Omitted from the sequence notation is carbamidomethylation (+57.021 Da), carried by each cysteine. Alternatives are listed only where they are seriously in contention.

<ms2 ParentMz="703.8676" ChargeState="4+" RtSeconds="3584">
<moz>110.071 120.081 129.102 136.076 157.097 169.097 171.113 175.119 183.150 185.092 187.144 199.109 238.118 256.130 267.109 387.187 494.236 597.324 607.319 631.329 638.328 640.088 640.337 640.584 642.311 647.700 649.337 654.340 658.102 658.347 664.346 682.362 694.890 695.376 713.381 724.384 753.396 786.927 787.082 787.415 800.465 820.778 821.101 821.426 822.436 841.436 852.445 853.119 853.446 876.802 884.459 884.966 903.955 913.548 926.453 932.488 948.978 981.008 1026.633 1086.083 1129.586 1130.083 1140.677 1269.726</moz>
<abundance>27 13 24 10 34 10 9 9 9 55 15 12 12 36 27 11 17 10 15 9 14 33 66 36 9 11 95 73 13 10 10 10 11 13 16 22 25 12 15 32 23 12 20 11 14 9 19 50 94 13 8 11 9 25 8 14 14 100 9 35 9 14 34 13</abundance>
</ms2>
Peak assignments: {"175.12": "y1 +R", "638.33": "y6", "649.34": "y12++", "713.38": "y13++ +K", "786.93": "y14++ +F", "822.44": "y15++ +A", "903.96": "y16++ +Y", "932.49": "y17++ +G", "981.01": "y18++ +P", "654.34": "y18+++", "1086.08": "y20++ +PI", "724.38": "y20+++", "1129.59": "y21++ +S", "753.40": "y21+++", "787.08": "y22+++ +T", "853.12": "y24+++ +PT", "640.09": "y24++++", "876.80": "y25+++ +A", "185.09": "b2 +SP", "256.13": "b3 +A", "642.31": "b7", "852.45": "b9 +PI", "640.34": "y12-H2O++", "238.12": "b3-H2O", "157.10": "a2", "169.10": "int(PA)", "171.11": "int(PT-CO)", "199.11": "int(PT)", "387.19": "int(PTTS)", "597.32": "int(PTTSPI)", "664.35": "int(PGYAFK)", "120.08": "immonium F", "136.08": "immonium Y", "787.42": "y22+++ isotope", "853.45": "y24+++ isotope", "1130.08": "y21++ isotope"}
Interpretation: SPAPTTSPIPGYAFKPPPRPDFGTTGR
Reliability: confident
Modified residues: none | Molecular formula: C129H194N34O37 | Theoretical neutral mass: 2811.4344 Da | Mass error: +2.4 ppm | Share of listed intensity explained: 69% | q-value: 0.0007 | Source protein: Protein argonaute-2 (Ago2, Q8CJG0) | Residues: 11-37 | Organism: Mus musculus | Observed mass: 2811.441 Da | Termini: one end was not made by the enzyme

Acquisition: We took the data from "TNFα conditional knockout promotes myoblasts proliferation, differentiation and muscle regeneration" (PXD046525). Organism: Mus musculus. The sample: material: primary myoblasts; genotype: floxed control (Tnf flox); time: 2 days differentiation; extract: nuclear protein fraction. Digest: trypsin. Fragmentation by HCD; spectra measured on Orbitrap Exploris 480.